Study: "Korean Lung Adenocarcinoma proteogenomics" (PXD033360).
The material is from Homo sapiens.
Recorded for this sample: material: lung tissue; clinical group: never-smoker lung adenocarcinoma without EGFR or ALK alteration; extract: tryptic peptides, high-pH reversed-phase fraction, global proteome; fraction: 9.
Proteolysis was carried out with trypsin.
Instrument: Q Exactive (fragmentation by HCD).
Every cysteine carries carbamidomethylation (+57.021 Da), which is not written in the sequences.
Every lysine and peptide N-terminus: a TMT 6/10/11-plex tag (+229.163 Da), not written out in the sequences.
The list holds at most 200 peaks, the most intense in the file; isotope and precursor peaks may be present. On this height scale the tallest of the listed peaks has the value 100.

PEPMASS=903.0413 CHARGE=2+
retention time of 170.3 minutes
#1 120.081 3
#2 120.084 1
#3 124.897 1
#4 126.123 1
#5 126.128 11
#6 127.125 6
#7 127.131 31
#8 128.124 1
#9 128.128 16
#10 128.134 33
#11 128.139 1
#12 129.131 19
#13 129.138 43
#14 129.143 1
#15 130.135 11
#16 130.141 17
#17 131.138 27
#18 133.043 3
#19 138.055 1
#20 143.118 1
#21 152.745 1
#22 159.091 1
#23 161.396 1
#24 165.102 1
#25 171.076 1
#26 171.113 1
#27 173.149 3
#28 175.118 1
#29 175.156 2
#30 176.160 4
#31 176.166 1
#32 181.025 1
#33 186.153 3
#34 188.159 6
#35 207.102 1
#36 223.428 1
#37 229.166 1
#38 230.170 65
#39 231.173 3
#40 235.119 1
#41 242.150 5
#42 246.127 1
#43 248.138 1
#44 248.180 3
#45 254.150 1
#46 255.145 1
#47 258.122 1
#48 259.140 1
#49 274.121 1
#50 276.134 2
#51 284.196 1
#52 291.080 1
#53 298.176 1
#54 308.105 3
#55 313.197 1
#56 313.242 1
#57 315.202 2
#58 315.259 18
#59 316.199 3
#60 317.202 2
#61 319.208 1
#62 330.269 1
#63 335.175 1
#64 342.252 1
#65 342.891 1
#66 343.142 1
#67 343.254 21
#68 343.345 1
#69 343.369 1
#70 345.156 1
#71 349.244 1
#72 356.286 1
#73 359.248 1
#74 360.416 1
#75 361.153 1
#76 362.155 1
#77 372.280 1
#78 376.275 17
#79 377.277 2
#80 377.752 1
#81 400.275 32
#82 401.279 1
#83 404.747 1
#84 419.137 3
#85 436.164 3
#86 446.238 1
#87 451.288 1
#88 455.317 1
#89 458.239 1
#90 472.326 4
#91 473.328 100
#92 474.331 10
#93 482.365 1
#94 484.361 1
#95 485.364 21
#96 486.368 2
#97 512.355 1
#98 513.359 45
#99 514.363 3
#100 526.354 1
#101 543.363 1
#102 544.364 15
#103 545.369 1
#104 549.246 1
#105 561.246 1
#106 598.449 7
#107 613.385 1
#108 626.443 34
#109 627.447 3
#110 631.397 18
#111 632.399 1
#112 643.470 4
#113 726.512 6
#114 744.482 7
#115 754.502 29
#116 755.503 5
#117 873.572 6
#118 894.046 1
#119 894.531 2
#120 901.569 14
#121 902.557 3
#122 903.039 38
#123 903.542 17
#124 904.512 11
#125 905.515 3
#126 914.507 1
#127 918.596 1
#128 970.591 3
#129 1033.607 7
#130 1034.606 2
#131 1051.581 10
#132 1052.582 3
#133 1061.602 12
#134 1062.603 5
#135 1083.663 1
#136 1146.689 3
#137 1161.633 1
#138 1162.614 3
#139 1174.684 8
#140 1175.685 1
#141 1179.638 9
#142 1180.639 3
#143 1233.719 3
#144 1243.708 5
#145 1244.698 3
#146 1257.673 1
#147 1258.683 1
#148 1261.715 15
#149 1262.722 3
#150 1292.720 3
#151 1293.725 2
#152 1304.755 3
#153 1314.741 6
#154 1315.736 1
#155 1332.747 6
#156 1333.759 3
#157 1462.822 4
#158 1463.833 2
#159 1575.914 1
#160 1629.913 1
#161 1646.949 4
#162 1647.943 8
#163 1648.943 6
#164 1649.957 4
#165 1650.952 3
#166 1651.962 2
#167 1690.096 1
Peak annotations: [(376.275, "y1+ +K"), (473.328, "y2+ +P"), (544.364, "y3+ +A"), (631.397, "y4+ +S"), (744.482, "y5+ +L"), (1051.581, "y7+ +FC"), (1179.638, "y8+ +Q"), (1292.720, "y9+ +I"), (1462.822, "y11+ +GL"), (343.254, "b1+ +I"), (400.275, "b2+ +G"), (513.359, "b3+ +L"), (626.443, "b4+ +I"), (754.502, "b5+ +Q"), (1061.602, "b7+ +FC"), (1174.684, "b8+ +L"), (1261.715, "b9+ +S"), (1332.747, "b10+ +A"), (359.248, "y1-NH3+"), (455.317, "y2-H2O+"), (526.354, "y3-H2O+"), (613.385, "y4-H2O+"), (1161.633, "y8-H2O+"), (1162.614, "y8-NH3+"), (1243.708, "b9-H2O+"), (1314.741, "b10-H2O+"), (315.259, "a1+"), (372.280, "a2+"), (485.364, "a3+"), (598.449, "a4+"), (1033.607, "a7+"), (1146.689, "a8+"), (1233.719, "a9+"), (1304.755, "a10+"), (894.531, "precursor-NH3++"), (903.039, "precursor++"), (143.118, "internal GL-CO"), (171.113, "internal GL"), (242.150, "internal IQ"), (246.127, "internal CL-CO"), (248.138, "internal QF-CO"), (274.121, "internal CL"), (276.134, "internal QF"), (284.196, "internal GLI"), (308.105, "internal FC"), (343.142, "internal CLS-H2O"), (361.153, "internal CLS"), (436.164, "internal QFC"), (549.246, "internal IQFC"), (120.081, "immonium F"), (133.043, "immonium C(cam)"), (230.170, "tag ion"), (126.123, "reporter"), (126.128, "reporter"), (127.125, "reporter"), (127.131, "reporter"), (128.124, "reporter"), (128.128, "reporter"), (128.134, "reporter"), (128.139, "reporter"), (129.131, "reporter"), (129.138, "reporter"), (129.143, "reporter"), (130.135, "reporter"), (130.141, "reporter"), (131.138, "reporter"), (231.173, "tag ion M+1"), (362.155, "internal CLS M+1"), (377.277, "y1+ M+1"), (401.279, "b2+ M+1"), (474.331, "y2+ M+1"), (486.368, "a3+ M+1"), (514.363, "b3+ M+1"), (545.369, "y3+ M+1"), (627.447, "b4+ M+1"), (632.399, "y4+ M+1"), (755.503, "b5+ M+1"), (903.542, "precursor++ M+1"), (1034.606, "a7+ M+1"), (1052.582, "y7+ M+1"), (1062.603, "b7+ M+1"), (1175.685, "b8+ M+1"), (1180.639, "y8+ M+1"), (1262.722, "b9+ M+1"), (1293.725, "y9+ M+1"), (1315.736, "b10-H2O+ M+1"), (1333.759, "b10+ M+1"), (1463.833, "y11+ M+1")]
Putative IDs: {"IGLIQFCLSAPK": "99%"}
Calculated monoisotopic mass: 1804.0687 Da
Precursor error: -0.3 ppm
Share of listed intensity explained: 86%
Backbone bonds with an ion: 10 of 11
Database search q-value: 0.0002
Protein match: T-complex protein 1 subunit delta (CCT4, P50991)
Measured neutral mass: 1804.068 Da
Residues whose order the peaks leave open: F6-C7